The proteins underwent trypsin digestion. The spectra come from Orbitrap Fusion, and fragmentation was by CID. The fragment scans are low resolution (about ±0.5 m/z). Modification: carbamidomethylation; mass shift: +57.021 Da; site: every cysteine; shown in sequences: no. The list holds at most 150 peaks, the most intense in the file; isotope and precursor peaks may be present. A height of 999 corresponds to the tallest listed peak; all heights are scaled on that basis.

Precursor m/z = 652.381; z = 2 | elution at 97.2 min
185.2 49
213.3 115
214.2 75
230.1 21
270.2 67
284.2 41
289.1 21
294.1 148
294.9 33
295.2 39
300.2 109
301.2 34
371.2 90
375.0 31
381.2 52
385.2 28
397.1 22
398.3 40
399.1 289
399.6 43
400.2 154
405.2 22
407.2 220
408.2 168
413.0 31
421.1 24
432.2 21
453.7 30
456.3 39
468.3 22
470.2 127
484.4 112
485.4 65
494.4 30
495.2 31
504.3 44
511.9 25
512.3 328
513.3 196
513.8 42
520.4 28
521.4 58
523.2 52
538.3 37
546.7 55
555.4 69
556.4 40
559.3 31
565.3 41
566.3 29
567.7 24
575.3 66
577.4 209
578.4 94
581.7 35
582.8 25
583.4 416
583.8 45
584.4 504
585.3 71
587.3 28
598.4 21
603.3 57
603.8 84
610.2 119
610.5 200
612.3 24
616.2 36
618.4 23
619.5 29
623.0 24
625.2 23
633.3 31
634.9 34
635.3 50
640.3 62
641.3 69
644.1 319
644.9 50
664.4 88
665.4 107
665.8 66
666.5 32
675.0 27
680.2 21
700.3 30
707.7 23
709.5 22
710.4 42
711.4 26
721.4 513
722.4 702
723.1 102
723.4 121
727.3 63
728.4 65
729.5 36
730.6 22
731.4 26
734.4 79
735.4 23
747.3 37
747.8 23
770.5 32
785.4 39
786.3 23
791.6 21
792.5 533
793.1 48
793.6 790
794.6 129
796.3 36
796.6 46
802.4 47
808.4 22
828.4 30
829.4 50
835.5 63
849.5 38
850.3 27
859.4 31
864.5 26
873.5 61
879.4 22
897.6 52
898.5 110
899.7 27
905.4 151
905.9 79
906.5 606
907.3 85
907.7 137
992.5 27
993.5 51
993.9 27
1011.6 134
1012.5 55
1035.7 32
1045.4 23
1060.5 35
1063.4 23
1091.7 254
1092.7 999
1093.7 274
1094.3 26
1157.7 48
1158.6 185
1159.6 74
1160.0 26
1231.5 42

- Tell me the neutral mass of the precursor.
  In daltons, 1302.747, from (m/z − 1.00728) × 2.

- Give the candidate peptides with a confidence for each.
  VIGEIAGSGLLFK, firm, 99%

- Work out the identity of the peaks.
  [(294.1, "y2+"), (407.2, "y3+"), (520.4, "y4+"), (577.4, "y5+"), (664.4, "y6+"), (721.4, "y7+"), (792.5, "y8+"), (905.4, "y9+"), (1091.7, "y11+"), (213.3, "b2+"), (270.2, "b3+"), (399.1, "b4+"), (512.3, "b5+"), (583.4, "b6+"), (640.3, "b7+"), (727.3, "b8+"), (897.6, "b10+"), (1157.7, "b12+"), (494.4, "b5-H2O+"), (565.3, "b6-H2O+"), (709.5, "b8-H2O+"), (992.5, "b11-H2O+"), (185.2, "a2+"), (371.2, "a4+"), (484.4, "a5+"), (578.4, "y5+ 13C")]

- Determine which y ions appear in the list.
  y2, y3, y4, y5, y6, y7, y8, y9 and y11.